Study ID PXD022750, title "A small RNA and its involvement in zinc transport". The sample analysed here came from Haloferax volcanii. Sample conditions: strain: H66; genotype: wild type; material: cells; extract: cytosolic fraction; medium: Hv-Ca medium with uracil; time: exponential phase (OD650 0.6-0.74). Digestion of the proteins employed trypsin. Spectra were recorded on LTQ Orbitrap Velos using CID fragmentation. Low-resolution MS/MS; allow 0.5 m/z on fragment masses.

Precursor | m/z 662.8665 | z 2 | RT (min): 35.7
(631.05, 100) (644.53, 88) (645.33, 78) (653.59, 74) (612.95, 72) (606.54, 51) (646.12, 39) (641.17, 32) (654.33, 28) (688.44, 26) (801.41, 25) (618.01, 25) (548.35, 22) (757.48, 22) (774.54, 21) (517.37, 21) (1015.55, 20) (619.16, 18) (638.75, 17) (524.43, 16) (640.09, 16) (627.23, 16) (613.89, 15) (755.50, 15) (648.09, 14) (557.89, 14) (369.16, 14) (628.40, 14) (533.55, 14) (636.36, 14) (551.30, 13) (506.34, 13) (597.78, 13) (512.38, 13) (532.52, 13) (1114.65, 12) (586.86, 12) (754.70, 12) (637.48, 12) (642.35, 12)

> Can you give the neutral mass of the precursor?
Neutral mass = 2 × (m/z − 1.00728) = 1323.718 Da.

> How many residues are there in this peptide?
A total of 11 residues.

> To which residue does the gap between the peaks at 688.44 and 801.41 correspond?
They sit 112.97 apart, and that matches leucine or isoleucine (L/I) (residue mass 113.08).

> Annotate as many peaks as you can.
| m/z | ion |
|---|---|
| 506.34 | b(5)-H2O |
| 524.43 | b(5) |
| 551.30 | y(4) |
| 557.89 | y(9)++ |
| 606.54 | y(10)++ |
| 653.59 | prec-H2O++ |
| 688.44 | y(5) |
| 774.54 | b(7) |
| 801.41 | y(6) |
| 1015.55 | y(8) |
| 1114.65 | y(9) |

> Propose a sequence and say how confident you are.
LPVTLIHEM[Oxidation]QK 99%